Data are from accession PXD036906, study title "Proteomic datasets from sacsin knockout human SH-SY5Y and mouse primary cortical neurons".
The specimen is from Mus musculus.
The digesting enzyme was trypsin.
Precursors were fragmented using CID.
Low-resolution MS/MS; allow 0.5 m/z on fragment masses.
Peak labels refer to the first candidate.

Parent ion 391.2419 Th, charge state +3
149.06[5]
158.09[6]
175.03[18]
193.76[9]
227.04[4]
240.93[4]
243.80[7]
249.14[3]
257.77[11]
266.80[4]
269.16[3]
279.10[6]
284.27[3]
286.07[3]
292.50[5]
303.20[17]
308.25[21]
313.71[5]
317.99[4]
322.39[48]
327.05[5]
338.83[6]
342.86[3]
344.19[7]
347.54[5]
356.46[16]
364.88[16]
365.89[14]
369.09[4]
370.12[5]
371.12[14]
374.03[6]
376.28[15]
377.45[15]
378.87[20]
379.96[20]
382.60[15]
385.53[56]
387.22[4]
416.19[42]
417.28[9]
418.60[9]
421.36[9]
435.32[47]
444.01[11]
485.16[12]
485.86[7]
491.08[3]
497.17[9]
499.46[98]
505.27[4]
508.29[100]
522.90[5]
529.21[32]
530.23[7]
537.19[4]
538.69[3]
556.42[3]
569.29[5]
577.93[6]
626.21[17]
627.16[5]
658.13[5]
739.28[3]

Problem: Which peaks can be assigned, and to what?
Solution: 175.03 = y1, 303.20 = y2, 416.19 = y3, 529.21 = y4, 193.76 = b1++, 257.77 = b2++, 322.39 = b3++, 378.87 = b4++, 435.32 = b5++, 499.46 = b6++, 497.17 = b2-NH3, 626.21 = b3-NH3, 385.53 = p-H2O+++, 417.28 = y3 isotope, 530.23 = y4 isotope, 627.16 = b3-NH3 isotope

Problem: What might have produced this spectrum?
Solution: [+229.1629]-RQELLQR (99%)

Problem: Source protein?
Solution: Ciliated left-right organizer ZP-N domains-containing protein (Ciroz, B1ARY8), residues 216 to 222 (not unique: other genes encoding it, 1).

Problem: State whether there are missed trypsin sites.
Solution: missed=1; after R1.

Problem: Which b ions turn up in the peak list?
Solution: b1, b2, b3, b4, b5 and b6.